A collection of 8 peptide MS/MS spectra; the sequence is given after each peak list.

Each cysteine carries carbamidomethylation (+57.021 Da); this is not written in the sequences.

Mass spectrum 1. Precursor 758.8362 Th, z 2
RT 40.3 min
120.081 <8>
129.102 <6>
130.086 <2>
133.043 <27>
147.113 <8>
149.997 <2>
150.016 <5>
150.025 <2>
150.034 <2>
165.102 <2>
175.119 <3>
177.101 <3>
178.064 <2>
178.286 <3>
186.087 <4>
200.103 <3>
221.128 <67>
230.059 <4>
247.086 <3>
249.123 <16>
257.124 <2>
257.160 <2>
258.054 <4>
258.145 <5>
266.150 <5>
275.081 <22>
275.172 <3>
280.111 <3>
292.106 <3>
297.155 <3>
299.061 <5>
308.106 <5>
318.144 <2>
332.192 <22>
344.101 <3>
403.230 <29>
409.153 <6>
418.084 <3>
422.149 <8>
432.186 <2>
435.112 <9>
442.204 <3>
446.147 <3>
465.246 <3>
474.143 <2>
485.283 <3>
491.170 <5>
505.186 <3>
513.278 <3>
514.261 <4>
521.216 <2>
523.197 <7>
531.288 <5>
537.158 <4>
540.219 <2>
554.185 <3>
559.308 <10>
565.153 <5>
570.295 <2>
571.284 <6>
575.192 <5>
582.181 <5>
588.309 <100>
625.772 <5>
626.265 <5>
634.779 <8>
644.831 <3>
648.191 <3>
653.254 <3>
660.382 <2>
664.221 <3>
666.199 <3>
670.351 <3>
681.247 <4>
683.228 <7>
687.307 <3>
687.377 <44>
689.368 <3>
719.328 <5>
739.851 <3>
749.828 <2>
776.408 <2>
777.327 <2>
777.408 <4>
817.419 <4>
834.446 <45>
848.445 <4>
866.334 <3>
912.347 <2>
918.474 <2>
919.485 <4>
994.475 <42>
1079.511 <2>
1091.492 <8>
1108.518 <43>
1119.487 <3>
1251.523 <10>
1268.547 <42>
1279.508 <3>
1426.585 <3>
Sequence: TFCNCFVGQAGQK
Assignment confidence: 0.99
Other candidates: none found
Ions assigned:
120.081: imm. F
129.102: y1-H2O+
130.086: y1-NH3+
133.043: imm. C(cam)
147.113: y1+
186.087: int. GQ
200.103: int. QA
221.128: a2+
247.086: int. CN-CO
249.123: b2+
257.124: int. GQA
257.160: y2-H2O+
258.145: y2-NH3+
275.081: int. CN
275.172: y2+
280.111: int. FC-CO
308.106: int. FC
332.192: y3+
403.230: y4+
409.153: b3+
422.149: int. FCN
435.112: int. CNC
505.186: b4-H2O+
514.261: y5-NH3+
521.216: int. NCFV
523.197: b4+
531.288: y5+
571.284: y6-NH3+
582.181: int. FCNC
588.309: y6+
626.265: y11-NH3++
634.779: y11++
666.199: b5-NH3+
670.351: y7-NH3+
683.228: b5+
687.377: y7+
749.828: prec-H2O++
817.419: y8-NH3+
834.446: y8+
994.475: y9+
1091.492: y10-NH3+
1108.518: y10+
1251.523: y11-NH3+
1268.547: y11+

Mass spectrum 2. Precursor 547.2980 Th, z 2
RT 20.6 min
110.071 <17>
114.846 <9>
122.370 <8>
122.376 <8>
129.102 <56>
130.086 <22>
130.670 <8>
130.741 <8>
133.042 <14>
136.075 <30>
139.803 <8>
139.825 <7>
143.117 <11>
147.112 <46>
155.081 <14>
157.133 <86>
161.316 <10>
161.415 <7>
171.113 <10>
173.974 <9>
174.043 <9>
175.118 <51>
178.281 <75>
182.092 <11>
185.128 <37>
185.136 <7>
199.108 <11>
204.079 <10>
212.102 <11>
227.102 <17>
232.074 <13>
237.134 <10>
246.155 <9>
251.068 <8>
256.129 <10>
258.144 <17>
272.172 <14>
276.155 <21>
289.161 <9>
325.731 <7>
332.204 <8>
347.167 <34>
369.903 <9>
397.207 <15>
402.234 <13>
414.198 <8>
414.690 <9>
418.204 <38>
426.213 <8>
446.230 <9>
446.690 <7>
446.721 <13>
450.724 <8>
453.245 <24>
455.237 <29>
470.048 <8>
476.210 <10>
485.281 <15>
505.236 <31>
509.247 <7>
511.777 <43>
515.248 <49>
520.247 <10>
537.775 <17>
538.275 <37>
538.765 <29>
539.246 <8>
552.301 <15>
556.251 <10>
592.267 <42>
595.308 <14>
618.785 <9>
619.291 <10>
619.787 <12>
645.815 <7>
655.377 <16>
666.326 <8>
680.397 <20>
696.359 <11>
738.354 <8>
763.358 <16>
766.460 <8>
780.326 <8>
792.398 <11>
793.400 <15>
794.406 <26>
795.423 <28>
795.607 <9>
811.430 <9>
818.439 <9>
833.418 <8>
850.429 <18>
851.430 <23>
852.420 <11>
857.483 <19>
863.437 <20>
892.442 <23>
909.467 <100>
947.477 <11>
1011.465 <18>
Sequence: ALNDKLYEK
Assignment confidence: 0.99
Other candidates: none found
Ions assigned:
129.102: y1-H2O+
130.086: y1-NH3+
136.075: imm. Y
147.112: y1+
157.133: a2+
185.128: b2+
258.144: y2-H2O+
276.155: y2+
414.198: b4+
446.230: y7-H2O++
446.721: y7-NH3++
455.237: y7++
511.777: y8++
552.301: y4+
655.377: b6+
680.397: y5+
795.423: y6+
818.439: b7+
892.442: y7-NH3+
909.467: y7+
947.477: b8+

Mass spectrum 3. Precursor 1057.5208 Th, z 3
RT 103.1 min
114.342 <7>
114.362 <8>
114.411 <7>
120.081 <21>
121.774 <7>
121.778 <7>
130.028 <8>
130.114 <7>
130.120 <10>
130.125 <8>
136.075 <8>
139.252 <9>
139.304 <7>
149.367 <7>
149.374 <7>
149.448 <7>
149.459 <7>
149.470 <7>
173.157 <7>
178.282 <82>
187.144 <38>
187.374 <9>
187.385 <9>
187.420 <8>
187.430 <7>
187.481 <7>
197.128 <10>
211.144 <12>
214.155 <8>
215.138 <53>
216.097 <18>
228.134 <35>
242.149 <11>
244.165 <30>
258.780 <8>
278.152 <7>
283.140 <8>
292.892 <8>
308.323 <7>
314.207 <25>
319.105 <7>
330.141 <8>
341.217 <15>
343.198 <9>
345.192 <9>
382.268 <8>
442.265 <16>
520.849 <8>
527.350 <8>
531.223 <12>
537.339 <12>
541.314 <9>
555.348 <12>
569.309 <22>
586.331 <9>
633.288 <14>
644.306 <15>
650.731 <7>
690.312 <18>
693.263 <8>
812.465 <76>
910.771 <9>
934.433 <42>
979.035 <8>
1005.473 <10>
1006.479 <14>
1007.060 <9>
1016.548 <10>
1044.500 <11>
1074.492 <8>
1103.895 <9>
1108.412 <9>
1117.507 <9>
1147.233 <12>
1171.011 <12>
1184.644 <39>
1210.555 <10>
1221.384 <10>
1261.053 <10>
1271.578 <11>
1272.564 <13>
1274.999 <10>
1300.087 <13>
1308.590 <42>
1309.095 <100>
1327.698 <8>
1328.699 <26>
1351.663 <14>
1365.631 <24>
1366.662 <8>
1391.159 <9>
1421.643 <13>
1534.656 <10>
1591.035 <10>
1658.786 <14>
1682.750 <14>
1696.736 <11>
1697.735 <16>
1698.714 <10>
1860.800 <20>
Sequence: TLVQLPTSNMLLYYFDHEAPFGPEEMK
Assignment confidence: 0.90
Other candidates: none found
Ions assigned:
120.081: imm. F
136.075: imm. Y
187.144: a2+
197.128: b2-H2O+
215.138: b2+
278.152: y2+
314.207: b3+
341.217: int. LVQ
442.265: b4+
527.350: a5+
531.223: int. PTSNM
537.339: b5-H2O+
555.348: b5+
633.288: y5+
644.306: int. PTSNML
690.312: y6+
934.433: y8+
1005.473: y9+
1271.578: y11+
1300.087: y22-NH3++
1308.590: y22++
1309.095: y22++ isotope
1696.736: y14+
1697.735: y14+ isotope

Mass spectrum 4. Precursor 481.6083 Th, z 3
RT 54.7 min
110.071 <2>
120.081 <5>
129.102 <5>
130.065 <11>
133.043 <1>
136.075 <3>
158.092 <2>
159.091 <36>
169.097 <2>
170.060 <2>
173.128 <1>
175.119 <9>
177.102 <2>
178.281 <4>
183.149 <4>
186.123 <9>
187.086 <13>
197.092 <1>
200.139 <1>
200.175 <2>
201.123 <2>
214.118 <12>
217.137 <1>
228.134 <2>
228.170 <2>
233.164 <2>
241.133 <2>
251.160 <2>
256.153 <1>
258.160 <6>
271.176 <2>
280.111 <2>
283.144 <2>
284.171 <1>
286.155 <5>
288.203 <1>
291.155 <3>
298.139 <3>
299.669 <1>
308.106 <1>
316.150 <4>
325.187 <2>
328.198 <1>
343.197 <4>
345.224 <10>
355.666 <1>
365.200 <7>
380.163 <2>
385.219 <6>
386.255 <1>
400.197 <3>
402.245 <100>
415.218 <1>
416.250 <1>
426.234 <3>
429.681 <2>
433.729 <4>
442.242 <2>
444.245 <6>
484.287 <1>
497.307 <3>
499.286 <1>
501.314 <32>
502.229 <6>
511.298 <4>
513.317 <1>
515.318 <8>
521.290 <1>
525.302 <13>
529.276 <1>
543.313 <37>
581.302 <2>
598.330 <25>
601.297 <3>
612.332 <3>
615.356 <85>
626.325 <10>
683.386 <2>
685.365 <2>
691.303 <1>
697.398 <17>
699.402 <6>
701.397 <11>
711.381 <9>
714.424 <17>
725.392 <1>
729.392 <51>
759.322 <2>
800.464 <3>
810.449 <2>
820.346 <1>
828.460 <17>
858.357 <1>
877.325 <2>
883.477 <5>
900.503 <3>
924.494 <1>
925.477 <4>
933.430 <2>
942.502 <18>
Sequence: KVDTVWVNVGGLR
Assignment confidence: 0.99
Other candidates: none found
Ions assigned:
158.092: y1-NH3+
159.091: imm. W
173.128: int. TV-CO
175.119: y1+
186.123: int. VN-CO
200.175: a2+
201.123: int. TV
214.118: int. VN
228.134: int. GGL
228.170: b2+
251.160: y5++
258.160: int. VW-CO
271.176: y2-NH3+
286.155: int. VW
288.203: y2+
298.139: int. VDT-H2O
299.669: y6-NH3++
316.150: int. VDT
325.187: b3-H2O+
328.198: y3-NH3+
343.197: b3+
345.224: y3+
365.200: b6++
385.219: y4-NH3+
400.197: int. WVN
402.245: y4+
415.218: int. VDTV
416.250: a4+
426.234: b4-H2O+
442.242: y8-NH3++
444.245: b4+
484.287: y5-NH3+
501.314: y5+
502.229: int. DTVW
515.318: a5+
521.290: b9++
525.302: b5-H2O+
543.313: b5+
598.330: y6-NH3+
615.356: y6+
697.398: y7-NH3+
701.397: a6+
711.381: b6-H2O+
714.424: y7+
729.392: b6+
800.464: a7+
810.449: b7-H2O+
828.460: b7+
883.477: y8-NH3+
900.503: y8+
924.494: b8-H2O+
925.477: b8-NH3+
942.502: b8+

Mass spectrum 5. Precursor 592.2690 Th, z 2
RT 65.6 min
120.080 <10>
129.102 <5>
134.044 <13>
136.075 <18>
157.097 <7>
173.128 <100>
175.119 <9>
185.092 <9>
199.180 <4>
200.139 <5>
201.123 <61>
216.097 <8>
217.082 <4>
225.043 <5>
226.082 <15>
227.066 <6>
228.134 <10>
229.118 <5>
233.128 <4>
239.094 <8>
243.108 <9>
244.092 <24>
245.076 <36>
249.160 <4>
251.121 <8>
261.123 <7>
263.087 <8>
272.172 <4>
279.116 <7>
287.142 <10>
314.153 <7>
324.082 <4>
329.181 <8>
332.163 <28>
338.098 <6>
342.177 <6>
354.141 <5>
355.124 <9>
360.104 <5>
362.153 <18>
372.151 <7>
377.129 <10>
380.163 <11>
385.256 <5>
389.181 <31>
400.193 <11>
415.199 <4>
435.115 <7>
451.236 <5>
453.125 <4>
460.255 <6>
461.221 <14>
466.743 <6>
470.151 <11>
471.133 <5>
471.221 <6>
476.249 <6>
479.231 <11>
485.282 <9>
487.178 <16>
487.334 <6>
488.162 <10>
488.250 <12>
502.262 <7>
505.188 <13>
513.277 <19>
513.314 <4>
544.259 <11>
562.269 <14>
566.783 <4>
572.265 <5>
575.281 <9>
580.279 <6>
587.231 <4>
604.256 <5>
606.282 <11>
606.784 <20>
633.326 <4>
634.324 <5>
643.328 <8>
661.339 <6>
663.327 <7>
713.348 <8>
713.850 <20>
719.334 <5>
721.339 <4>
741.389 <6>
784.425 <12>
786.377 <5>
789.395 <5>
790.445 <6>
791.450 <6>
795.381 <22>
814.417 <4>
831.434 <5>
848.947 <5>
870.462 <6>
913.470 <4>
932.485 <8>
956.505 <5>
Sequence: SIMFTVQNED
Assignment confidence: 0.99
Other candidates: none found
Ions assigned:
120.080: imm. F
134.044: y1+
173.128: a2+
201.123: b2+
245.076: y2-H2O+
263.087: y2+
314.153: b3-H2O+
329.181: int. TVQ
332.163: b3+
342.177: int. VQN
354.141: int. QNE-H2O
360.104: y3-NH3+
362.153: int. MFT-H2O
372.151: int. QNE
377.129: y3+
380.163: int. MFT
451.236: a4+
461.221: b4-H2O+
471.221: int. VQNE
476.249: int. FTVQ
479.231: b4+
487.178: y4-H2O+
488.162: y4-NH3+
505.188: y4+
562.269: b5-H2O+
580.279: b5+
587.231: y5-NH3+
604.256: y5+
661.339: b6-H2O+
789.395: b7-H2O+

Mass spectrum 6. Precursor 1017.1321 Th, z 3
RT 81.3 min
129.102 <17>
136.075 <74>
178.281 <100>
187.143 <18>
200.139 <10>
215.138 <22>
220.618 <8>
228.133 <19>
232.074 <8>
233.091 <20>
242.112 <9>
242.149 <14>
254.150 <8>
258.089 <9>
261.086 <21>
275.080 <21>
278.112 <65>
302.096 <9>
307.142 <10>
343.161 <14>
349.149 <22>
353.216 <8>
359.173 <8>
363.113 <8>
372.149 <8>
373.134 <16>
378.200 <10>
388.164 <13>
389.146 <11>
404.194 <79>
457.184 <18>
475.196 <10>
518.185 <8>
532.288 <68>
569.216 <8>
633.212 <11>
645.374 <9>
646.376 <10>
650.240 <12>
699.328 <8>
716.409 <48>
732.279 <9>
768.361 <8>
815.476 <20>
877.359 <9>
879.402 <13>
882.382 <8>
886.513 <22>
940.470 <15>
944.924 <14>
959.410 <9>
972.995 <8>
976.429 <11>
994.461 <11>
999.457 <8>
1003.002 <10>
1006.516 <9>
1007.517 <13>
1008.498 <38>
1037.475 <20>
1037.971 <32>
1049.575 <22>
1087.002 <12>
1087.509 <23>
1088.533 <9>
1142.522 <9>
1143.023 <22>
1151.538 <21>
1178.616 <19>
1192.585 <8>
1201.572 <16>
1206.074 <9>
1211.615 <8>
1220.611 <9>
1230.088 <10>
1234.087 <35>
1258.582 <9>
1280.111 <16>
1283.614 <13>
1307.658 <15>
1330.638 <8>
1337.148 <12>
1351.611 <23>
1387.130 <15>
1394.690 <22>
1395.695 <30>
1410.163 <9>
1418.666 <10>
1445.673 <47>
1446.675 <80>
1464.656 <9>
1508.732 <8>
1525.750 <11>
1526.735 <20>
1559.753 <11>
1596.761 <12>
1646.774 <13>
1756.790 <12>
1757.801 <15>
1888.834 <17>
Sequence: YNAGEDVQVSVMCAMSEEYAVAIKPCK
Assignment confidence: 0.99
Other candidates: none found
Ions assigned:
129.102: y1-H2O+
136.075: imm. Y
242.149: int. AVA
261.086: b2-NH3+
278.112: b2+
302.096: int. GED
307.142: y2+
343.161: int. DVQ
349.149: b3+
363.113: int. MCA
372.149: int. NAGE
373.134: int. AGED
389.146: b4-NH3+
404.194: y3+
518.185: b5-NH3+
532.288: y4+
633.212: b6-NH3+
645.374: y5+
650.240: b6+
716.409: y6+
732.279: b7-NH3+
815.476: y7+
877.359: b8+
886.513: y8+
959.410: b9-NH3+
976.429: b9+
1037.475: y18++
1037.971: y18++ isotope
1049.575: y9+
1087.002: y19++
1087.509: y19++ isotope
1142.522: y20-NH3++
1143.023: y20-NH3++ isotope
1178.616: y10+
1307.658: y11+
1394.690: y12+
1395.695: y12+ isotope
1596.761: y14+
1756.790: y15+
1757.801: y15+ isotope

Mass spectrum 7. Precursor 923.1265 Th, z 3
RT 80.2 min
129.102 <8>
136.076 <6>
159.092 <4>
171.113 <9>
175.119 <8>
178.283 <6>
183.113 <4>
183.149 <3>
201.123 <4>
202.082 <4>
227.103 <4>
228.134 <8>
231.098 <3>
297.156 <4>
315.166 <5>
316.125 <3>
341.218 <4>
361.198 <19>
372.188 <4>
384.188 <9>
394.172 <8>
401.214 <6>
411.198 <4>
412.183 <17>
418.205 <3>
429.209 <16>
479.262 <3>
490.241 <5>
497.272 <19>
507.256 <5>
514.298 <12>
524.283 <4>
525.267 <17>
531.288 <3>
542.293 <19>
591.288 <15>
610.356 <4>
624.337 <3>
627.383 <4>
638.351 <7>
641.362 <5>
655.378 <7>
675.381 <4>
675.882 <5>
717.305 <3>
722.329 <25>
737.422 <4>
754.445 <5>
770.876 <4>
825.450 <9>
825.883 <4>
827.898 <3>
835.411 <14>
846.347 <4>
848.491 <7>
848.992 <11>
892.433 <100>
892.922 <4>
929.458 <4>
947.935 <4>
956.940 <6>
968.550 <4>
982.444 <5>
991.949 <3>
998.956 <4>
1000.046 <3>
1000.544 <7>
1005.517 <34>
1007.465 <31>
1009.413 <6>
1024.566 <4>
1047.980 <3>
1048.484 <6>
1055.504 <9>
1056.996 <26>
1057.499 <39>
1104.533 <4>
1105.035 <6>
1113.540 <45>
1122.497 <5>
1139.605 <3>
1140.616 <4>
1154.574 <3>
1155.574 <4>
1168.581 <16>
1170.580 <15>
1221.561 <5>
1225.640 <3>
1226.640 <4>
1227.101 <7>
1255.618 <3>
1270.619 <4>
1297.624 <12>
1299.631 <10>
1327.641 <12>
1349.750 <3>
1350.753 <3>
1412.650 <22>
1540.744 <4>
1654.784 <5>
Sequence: LGGSNILVTEENKDEYIGLMTEWR
Assignment confidence: 0.99
Other candidates: none found
Ions assigned:
136.076: imm. Y
159.092: imm. W
171.113: b2+
175.119: y1+
183.113: int. VT-H2O
201.123: int. VT
202.082: int. SN
228.134: b3+
231.098: int. TE
297.156: b4-H2O+
315.166: b4+
316.125: int. GGSN
341.218: int. NIL
361.198: y2+
372.188: int. ENK
401.214: a5+
411.198: b5-H2O+
412.183: b5-NH3+
429.209: b5+
490.241: y3+
514.298: a6+
524.283: b6-H2O+
525.267: b6-NH3+
542.293: b6+
591.288: y4+
627.383: a7+
638.351: b7-NH3+
655.378: b7+
722.329: y5+
737.422: b8-NH3+
754.445: b8+
770.876: y12++
827.898: y13++
835.411: y6+
892.433: y7+
929.458: b17-H2O++
947.935: y15-H2O++
956.940: y15++
998.956: y16-NH3++
1005.517: y8+
1007.465: y16++
1048.484: y17-NH3++
1056.996: y17++
1057.499: y17++ isotope
1104.533: y18-H2O++
1105.035: y18-NH3++
1113.540: y18++
1168.581: y9+
1227.101: y20++
1270.619: y21++
1297.624: y10+
1327.641: y23++
1412.650: y11+
1540.744: y12+
1654.784: y13+

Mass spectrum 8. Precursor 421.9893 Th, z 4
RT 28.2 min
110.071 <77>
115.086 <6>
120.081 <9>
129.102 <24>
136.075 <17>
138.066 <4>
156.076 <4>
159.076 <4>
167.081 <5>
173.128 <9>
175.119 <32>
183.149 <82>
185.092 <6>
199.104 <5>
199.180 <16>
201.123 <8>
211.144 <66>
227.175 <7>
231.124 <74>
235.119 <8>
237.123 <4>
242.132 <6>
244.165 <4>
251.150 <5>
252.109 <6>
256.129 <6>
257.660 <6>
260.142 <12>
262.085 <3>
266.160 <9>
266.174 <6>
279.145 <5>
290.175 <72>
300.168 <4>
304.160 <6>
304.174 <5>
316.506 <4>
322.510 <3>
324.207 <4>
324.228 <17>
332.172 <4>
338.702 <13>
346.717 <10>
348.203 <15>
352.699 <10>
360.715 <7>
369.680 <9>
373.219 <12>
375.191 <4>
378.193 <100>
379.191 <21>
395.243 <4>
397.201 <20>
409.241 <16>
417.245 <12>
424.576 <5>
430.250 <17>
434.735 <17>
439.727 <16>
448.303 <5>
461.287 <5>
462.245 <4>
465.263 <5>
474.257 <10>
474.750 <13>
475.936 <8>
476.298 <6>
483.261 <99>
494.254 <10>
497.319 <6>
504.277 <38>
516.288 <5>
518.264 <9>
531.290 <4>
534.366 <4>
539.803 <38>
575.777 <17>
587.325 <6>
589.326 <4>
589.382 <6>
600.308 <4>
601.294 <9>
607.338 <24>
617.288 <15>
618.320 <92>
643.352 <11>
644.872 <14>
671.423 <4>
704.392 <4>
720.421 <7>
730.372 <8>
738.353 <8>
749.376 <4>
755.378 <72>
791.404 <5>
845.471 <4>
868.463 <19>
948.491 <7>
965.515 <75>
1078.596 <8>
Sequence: MKHPIIPIHNSLER
Assignment confidence: 0.99
Other candidates: none found
Ions assigned:
110.071: imm. H
173.128: int. SL-CO
175.119: y1+
183.149: int. PI-CO
199.104: b3++
199.180: int. II-CO
201.123: int. SL
211.144: int. PI
227.175: int. II
235.119: int. HP
242.132: b2-H2O+
251.150: int. IH
252.109: int. HN
260.142: b2+
266.160: int. KH
304.160: y2+
304.174: b5++
322.510: y8+++
324.228: int. PII
348.203: int. HPI
360.715: b6++
369.680: y6-NH3++
378.193: y6++
379.191: b3-H2O+
397.201: b3+
409.241: b7++
417.245: y3+
430.250: y11+++
434.735: y7++
461.287: int. HPII
462.245: int. PIHN
474.257: y8-H2O++
474.750: y8-NH3++
475.936: y12+++
476.298: int. KHPI
483.261: y8++
494.254: b4+
504.277: y4+
531.290: y9-NH3++
534.366: int. PIIPI
539.803: y9++
589.326: b5-H2O+
600.308: y5-H2O+
601.294: y5-NH3+
607.338: b5+
618.320: y5+
644.872: y11++
671.423: int. PIIPIH
704.392: y12-H2O++
720.421: b6+
738.353: y6-NH3+
755.378: y6+
868.463: y7+
948.491: y8-NH3+
965.515: y8+
1078.596: y9+

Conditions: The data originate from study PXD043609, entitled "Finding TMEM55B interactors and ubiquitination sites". Material from Homo sapiens was analysed. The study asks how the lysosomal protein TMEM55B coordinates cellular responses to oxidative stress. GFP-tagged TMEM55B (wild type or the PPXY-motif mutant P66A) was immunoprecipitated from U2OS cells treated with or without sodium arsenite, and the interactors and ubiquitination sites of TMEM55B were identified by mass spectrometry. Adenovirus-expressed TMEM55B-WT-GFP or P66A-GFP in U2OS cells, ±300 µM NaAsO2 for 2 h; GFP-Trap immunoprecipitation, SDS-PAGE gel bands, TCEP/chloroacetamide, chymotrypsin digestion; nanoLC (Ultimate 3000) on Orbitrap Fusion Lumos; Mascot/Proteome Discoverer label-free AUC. Sample conditions: strain: U2OS; material: cells; genotype: overexpression of TMEM55B-GFP; extract: GFP immunoprecipitation, gel bands. These are HCD spectra acquired on Orbitrap Fusion Lumos.